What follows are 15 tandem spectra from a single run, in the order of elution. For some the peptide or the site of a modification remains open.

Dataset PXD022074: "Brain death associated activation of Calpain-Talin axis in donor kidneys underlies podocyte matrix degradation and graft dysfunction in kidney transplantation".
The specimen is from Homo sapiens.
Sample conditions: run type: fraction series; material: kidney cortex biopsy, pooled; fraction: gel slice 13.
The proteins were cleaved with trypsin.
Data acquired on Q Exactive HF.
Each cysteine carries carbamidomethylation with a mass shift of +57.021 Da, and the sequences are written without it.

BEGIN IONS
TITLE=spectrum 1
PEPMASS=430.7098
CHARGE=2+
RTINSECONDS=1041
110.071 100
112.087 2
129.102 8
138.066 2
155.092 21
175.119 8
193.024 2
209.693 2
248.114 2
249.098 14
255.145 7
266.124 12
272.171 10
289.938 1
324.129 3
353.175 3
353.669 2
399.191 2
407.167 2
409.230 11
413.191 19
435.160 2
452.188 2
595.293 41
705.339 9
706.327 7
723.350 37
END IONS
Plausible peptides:
#1 HQGEHPR | firm
Modified residues: none
Intensity explained: 82%
Bonds covered: 5 of 6
Order not shown by the fragments: G3-E4
Fragment annotation: Imm-H (110.071) | Imm-R-NH3 (112.087) | y1 (175.119) | b2-H2O (248.114) | b2-NH3 (249.098) | y2-NH3 (255.145) | b2 (266.124) | y2 (272.171) | internal GEH (324.129) | y6-H2O++ (353.175) | y6-NH3++ (353.669) | y3 (409.230) | b4-NH3 (435.160) | b4 (452.188) | y5 (595.293) | y6-H2O (705.339) | y6-NH3 (706.327) | y6 (723.350)

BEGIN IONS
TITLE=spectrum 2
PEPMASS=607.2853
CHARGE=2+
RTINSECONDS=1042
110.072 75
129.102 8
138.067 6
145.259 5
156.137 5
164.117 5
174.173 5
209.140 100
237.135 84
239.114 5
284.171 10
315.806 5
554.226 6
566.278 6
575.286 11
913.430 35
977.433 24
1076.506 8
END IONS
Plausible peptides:
#1 HVSDDM[Oxidation]KTHK | good
Modified residues: oxidation on M6
Intensity explained: 82%
Bonds covered: 4 of 9
Order not shown by the fragments: S3-D5, M6-T8, H9-K10
Fragment annotation: Imm-H (110.072) | y1-H2O (129.102) | a2 (209.140) | b2 (237.135) | internal TH (239.114) | y2 (284.171) | b5 (554.226) | parent-CH4SO++ (575.286) | y8 (977.433) | y9 (1076.506)

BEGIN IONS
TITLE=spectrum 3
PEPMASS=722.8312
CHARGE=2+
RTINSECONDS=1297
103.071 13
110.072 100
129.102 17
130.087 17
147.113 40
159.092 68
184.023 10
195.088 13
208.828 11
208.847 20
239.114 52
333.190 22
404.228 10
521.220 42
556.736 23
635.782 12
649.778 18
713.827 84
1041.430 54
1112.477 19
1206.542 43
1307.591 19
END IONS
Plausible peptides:
#1 HTGGGRESGSDAWK | good
Modified residues: none
Intensity explained: 89%
Bonds covered: 5 of 13
Order not shown by the fragments: G3-D11
Fragment annotation: Imm-H (110.072) | y1-H2O (129.102) | y1-NH3 (130.087) | y1 (147.113) | Imm-W (159.092) | b2 (239.114) | y2 (333.190) | y3 (404.228) | b11++ (521.220) | b12++ (556.736) | b13++ (649.778) | parent-H2O++ (713.827) | b11 (1041.430) | b12 (1112.477) | y12 (1206.542) | y13 (1307.591)

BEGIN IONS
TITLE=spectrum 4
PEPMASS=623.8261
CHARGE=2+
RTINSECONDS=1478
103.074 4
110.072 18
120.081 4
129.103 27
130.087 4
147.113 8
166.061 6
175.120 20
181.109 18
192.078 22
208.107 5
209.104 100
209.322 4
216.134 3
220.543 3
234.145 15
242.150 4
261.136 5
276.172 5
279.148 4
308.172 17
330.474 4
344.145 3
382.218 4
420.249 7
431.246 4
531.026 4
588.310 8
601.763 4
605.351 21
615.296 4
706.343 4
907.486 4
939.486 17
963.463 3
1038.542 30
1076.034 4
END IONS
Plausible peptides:
#1 AHVDEFKSVSK | firm
Modified residues: none
Intensity explained: 68%
Bonds covered: 6 of 10
Order not shown by the fragments: D4-K7, S8-V9
Fragment annotation: Imm-H (110.072) | Imm-F (120.081) | y1-H2O (129.103) | y1-NH3 (130.087) | y1 (147.113) | a2 (181.109) | b2 (209.104) | y2-H2O (216.134) | y2 (234.145) | internal FK (276.172) | b3 (308.172) | internal VDE (344.145) | y4 (420.249) | y10++ (588.310) | y8 (939.486) | y9 (1038.542)

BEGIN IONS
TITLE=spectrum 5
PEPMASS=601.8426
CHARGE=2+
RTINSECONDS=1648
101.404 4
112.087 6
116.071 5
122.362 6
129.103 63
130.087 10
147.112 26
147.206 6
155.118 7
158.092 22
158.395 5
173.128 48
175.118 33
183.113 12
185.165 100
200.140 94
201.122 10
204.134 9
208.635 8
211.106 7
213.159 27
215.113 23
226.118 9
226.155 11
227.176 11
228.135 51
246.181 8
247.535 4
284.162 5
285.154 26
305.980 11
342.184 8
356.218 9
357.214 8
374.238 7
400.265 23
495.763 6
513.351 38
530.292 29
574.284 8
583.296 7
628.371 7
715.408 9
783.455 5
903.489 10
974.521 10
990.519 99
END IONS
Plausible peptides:
#1 LVSSTSDLPKR | firm
Modified residues: none
Intensity explained: 40%
Bonds covered: 7 of 10
Order not shown by the fragments: L1-V2, S4-T5, P9-K10
Fragment annotation: Imm-R-NH3 (112.087) | y1-NH3 (158.092) | y1 (175.118) | a2 (185.165) | b2 (213.159) | y3 (400.265) | y9++ (495.763) | y4 (513.351) | y5 (628.371) | y6 (715.408) | y8 (903.489) | y9 (990.519)

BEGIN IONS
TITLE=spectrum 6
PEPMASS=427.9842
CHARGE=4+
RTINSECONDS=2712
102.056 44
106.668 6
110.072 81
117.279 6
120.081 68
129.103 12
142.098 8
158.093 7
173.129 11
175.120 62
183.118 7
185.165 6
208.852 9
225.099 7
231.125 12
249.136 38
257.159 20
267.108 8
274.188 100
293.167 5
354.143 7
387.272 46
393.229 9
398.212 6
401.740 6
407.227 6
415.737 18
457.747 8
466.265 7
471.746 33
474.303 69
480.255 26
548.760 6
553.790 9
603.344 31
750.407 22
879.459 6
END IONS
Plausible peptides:
#1 KHVQLSHEFESLVR | firm
Modified residues: none
Intensity explained: 86%
Bonds covered: 8 of 13
Order not shown by the fragments: K1-V3, Q4-H7
Fragment annotation: Imm-E (102.056) | Imm-H (110.072) | Imm-F (120.081) | y1-NH3 (158.093) | y1 (175.120) | b3++ (183.118) | internal SH (225.099) | b2-NH3 (249.136) | y2-NH3 (257.159) | internal HE (267.108) | y2 (274.188) | y5-H2O++ (293.167) | internal SHE (354.143) | y3 (387.272) | b7-NH3++ (407.227) | b7++ (415.737) | b8-NH3++ (471.746) | y4 (474.303) | b8++ (480.255) | b9++ (553.790) | y5 (603.344) | y6 (750.407) | y7 (879.459)

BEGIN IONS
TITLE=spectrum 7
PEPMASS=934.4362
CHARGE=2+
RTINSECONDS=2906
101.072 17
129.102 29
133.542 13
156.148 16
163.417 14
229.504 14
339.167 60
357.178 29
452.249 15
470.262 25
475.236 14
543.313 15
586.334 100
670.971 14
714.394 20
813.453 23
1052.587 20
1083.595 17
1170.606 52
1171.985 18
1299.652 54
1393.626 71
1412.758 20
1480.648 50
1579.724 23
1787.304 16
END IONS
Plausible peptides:
#1 KCVSPEEFTEIMNQR | tentative
Fragment annotation: Imm-Q (101.072) | b4 (475.236) | y11 (1393.626) | y12 (1480.648) | y13 (1579.724)

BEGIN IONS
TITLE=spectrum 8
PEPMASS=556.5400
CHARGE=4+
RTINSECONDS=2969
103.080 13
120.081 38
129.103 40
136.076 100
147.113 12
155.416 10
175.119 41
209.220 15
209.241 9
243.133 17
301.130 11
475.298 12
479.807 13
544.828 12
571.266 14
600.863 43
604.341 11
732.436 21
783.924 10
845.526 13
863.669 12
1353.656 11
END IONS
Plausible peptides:
#1 YHQAASDSYLELLKEATKR | firm
Modified residues: none
Intensity explained: 62%
Bonds covered: 9 of 18
Order not shown by the fragments: Y1-H2, Q3-A5, S6-Y9, L10-E11, A16-K18
Fragment annotation: Imm-Y (136.076) | y1 (175.119) | internal LE (243.133) | b2 (301.130) | y4 (475.298) | y8++ (479.807) | b5 (571.266) | y10++ (600.863) | y5 (604.341) | y6 (732.436) | y7 (845.526)

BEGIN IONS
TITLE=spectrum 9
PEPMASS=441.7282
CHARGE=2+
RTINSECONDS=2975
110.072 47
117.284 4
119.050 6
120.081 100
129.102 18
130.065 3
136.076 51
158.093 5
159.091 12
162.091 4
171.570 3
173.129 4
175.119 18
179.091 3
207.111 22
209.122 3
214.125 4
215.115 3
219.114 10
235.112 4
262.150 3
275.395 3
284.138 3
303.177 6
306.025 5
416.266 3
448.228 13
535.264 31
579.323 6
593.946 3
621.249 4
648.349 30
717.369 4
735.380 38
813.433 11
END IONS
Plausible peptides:
#1 FSLSWSR | firm
Modified residues: none
Intensity explained: 57%
Bonds covered: 6 of 6
Order not shown by the fragments: none
Fragment annotation: Imm-F (120.081) | y1-NH3 (158.093) | Imm-W (159.091) | y1 (175.119) | a2 (207.111) | b2 (235.112) | y2 (262.150) | y3 (448.228) | y4 (535.264) | y5 (648.349) | y6-H2O (717.369) | y6 (735.380)

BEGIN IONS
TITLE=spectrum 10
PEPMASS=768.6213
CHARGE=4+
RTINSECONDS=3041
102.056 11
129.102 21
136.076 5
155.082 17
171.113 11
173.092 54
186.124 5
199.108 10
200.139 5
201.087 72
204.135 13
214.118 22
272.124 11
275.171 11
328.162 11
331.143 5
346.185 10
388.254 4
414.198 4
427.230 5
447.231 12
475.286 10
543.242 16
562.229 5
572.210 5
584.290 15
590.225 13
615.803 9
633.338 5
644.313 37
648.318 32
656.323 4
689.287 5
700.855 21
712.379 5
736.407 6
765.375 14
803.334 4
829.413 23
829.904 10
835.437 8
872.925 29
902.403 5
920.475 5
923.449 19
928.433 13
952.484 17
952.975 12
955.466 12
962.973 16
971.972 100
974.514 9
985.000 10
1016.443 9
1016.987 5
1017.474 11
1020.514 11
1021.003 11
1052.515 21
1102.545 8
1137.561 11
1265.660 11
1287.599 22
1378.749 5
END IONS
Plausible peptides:
#1 GSDCGIVNVNIPTSGAEIGGAFGGEKHTGGGR | firm
Modified residues: only the fixed ones
Intensity explained: 71%
Bonds covered: 20 of 31
Order not shown by the fragments: G1-I6, G15-A16, G20-A21, G23-E25, G30-R32
Fragment annotation: Imm-E (102.056) | internal GI (171.113) | internal AE-CO (173.092) | internal VN-CO (186.124) | internal PT (199.108) | internal AE (201.087) | internal VN (214.118) | internal NVN (328.162) | internal CGI (331.143) | y4 (346.185) | internal PTSGA (414.198) | internal VNVN (427.230) | y5 (447.231) | internal PTSGAE (543.242) | a6 (562.229) | b6-H2O (572.210) | y6 (584.290) | b6 (590.225) | y13++ (615.803) | y14++ (644.313) | y21+++ (648.318) | b7 (689.287) | y15++ (700.855) | y7 (712.379) | y16++ (765.375) | b8 (803.334) | y18++ (829.413) | y19++ (872.925) | b9 (902.403) | y20++ (923.449) | b29+++ (928.433) | y10 (955.466) | y21-H2O++ (962.973) | y21++ (971.972) | b10 (1016.443) | y11 (1102.545) | y14 (1287.599)

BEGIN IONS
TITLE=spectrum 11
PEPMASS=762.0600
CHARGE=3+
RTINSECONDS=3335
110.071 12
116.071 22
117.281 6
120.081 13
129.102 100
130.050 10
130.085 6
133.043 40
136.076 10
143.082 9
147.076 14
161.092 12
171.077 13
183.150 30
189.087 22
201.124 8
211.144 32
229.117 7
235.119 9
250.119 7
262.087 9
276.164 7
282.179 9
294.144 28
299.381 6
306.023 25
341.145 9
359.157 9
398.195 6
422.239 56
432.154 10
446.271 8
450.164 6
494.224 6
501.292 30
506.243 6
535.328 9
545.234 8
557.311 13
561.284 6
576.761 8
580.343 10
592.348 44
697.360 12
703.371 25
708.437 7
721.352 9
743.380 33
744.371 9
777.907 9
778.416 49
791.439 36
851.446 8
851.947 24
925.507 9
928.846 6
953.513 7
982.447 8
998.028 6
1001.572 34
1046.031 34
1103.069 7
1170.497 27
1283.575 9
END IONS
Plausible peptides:
#1 STCTINYSKDLPLAQGIKFQ | firm
Modified residues: only the fixed ones
Intensity explained: 45%
Bonds covered: 10 of 19
Order not shown by the fragments: S1-T2, C3-T4, I5-D10, P12-L13, A14-Q15
Fragment annotation: Imm-F (120.081) | y1-NH3 (130.050) | Imm-C(cam) (133.043) | Imm-Y (136.076) | y1 (147.076) | a2 (161.092) | b2-H2O (171.077) | b2 (189.087) | internal PLA (282.179) | y2 (294.144) | y3 (422.239) | b4-H2O (432.154) | b4 (450.164) | internal YSKD (494.224) | y9++ (501.292) | y4 (535.328) | b5-H2O (545.234) | internal PLAQGI (580.343) | y5 (592.348) | y6-NH3 (703.371) | y7 (791.439) | y9 (1001.572) | b10 (1170.497) | b11 (1283.575)

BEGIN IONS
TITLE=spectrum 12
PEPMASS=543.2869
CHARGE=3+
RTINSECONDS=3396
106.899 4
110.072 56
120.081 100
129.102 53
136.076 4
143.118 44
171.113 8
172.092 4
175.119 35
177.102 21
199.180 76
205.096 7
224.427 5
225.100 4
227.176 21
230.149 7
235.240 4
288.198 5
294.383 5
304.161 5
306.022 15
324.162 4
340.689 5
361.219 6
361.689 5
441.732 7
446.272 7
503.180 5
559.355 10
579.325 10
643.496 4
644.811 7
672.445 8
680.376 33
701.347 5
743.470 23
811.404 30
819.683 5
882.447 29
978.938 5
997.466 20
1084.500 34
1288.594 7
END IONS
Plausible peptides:
#1 LLLGFSDAMTFKER | tentative
#2 ILLGFSDAMTFKER | tentative
These differ only by I and L, which have the same mass.
Fragment annotation for the first candidate: Imm-F (120.081) | internal LG-CO (143.118) | internal LG (171.113) | y1 (175.119) | internal GF-CO (177.102) | a2 (199.180) | internal GF (205.096) | b2 (227.176) | y2 (304.161) | y5++ (340.689) | y7++ (441.732) | y4 (579.325) | y11++ (644.811) | y5 (680.376) | y12++ (701.347) | y6 (811.404) | y7 (882.447) | y8 (997.466) | y9 (1084.500) | y11 (1288.594)

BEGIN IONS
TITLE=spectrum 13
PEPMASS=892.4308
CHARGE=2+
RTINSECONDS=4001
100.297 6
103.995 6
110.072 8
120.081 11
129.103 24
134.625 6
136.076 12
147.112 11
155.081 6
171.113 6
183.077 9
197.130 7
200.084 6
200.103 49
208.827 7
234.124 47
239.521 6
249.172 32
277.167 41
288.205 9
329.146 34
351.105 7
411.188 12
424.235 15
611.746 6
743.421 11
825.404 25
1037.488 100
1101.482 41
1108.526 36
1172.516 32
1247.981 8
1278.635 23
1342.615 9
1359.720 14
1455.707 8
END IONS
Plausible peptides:
#1 AQELGLAPDM[Oxidation]FFCLR | good
Modified residues: oxidation on M10
Intensity explained: 53%
Bonds covered: 6 of 14
Order not shown by the fragments: A1-Q2, G5-L6, P8-C13, L14-R15
Fragment annotation: Imm-F (120.081) | b2-NH3 (183.077) | b2 (200.103) | y2 (288.205) | b3 (329.146) | y6-CH4SO (825.404) | y8-CH4SO (1037.488) | y8 (1101.482) | y9-CH4SO (1108.526) | y9 (1172.516) | y11 (1342.615) | y12 (1455.707)

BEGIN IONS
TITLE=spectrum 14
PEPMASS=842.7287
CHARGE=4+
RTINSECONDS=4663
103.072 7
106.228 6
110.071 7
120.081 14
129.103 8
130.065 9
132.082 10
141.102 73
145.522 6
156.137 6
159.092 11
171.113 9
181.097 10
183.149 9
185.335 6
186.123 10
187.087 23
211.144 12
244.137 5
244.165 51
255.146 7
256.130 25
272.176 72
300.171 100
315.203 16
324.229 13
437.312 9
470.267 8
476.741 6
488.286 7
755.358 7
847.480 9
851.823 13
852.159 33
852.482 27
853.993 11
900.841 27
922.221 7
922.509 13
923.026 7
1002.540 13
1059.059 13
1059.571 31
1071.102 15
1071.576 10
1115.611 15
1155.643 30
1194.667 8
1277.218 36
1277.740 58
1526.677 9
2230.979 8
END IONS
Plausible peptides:
#1 LWLGPTFPLLILCHPDIIRPITSASAAVAPK | good
Modified residues: only the fixed ones
Intensity explained: 55%
Bonds covered: 10 of 30
Order not shown by the fragments: L1-W2, L3-G4, P5-T6, P8-L10, P15-V28, P30-K31
Fragment annotation: Imm-H (110.071) | Imm-F (120.081) | y1-H2O (129.103) | Imm-W (159.092) | internal LG (171.113) | internal PL-CO (183.149) | internal PL (211.144) | y2 (244.165) | internal GPT (256.130) | a2 (272.176) | b2 (300.171) | y3 (315.203) | internal PLL (324.229) | internal PLLI (437.312) | b4 (470.267) | y24+++ (851.823) | y24+++ M+1 (852.159) | y17++ (853.993) | y25+++ (900.841) | y18++ (922.509) | y19++ (1002.540) | y21++ (1115.611) | y24++ (1277.218)

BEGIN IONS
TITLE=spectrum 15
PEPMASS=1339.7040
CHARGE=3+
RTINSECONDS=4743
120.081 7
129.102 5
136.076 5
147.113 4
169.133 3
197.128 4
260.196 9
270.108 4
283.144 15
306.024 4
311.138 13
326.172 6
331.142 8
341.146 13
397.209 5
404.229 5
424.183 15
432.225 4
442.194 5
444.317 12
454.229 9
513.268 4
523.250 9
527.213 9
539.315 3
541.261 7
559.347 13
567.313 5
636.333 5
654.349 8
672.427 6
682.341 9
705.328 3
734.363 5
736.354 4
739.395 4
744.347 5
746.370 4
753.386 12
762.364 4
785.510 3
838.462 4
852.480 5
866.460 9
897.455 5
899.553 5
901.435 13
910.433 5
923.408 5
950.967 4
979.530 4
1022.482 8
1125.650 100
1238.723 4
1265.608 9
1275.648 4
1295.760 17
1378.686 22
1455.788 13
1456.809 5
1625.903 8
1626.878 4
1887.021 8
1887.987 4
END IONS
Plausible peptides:
#1 FYTDPVEAVKDIPDGATVLVGGFGLCGIPENLIDALLK | firm
Modified residues: only the fixed ones
Intensity explained: 74%
Bonds covered: 20 of 37
Order not shown by the fragments: F1-Y2, T3-D4, P5-A8, K10-D11, P13-T17, V18-V20, G21-F23, G24-L25, P29-E30, A35-L36
Fragment annotation: Imm-F (120.081) | y1-H2O (129.102) | Imm-Y (136.076) | y1 (147.113) | internal PV-CO (169.133) | internal PV (197.128) | y2 (260.196) | internal PDG (270.108) | a2 (283.144) | b2 (311.138) | internal PVE (326.172) | internal GLC (331.142) | internal PEN (341.146) | internal PVEA (397.209) | internal PDGAT (442.194) | y4 (444.317) | internal IPEN (454.229) | b4 (527.213) | internal PDGATV (541.261) | y5 (559.347) | internal PENLI (567.313) | y6 (672.427) | internal PENLID (682.341) | b6-H2O (705.328) | y7 (785.510) | y8 (899.553) | b17-H2O++ (901.435) | b17++ (910.433) | b8 (923.408) | b18-H2O++ (950.967) | b9 (1022.482) | y10 (1125.650) | y11 (1238.723) | b11 (1265.608) | y12 (1295.760) | b12 (1378.686) | y13 (1455.788) | y15 (1625.903) | y18 (1887.021)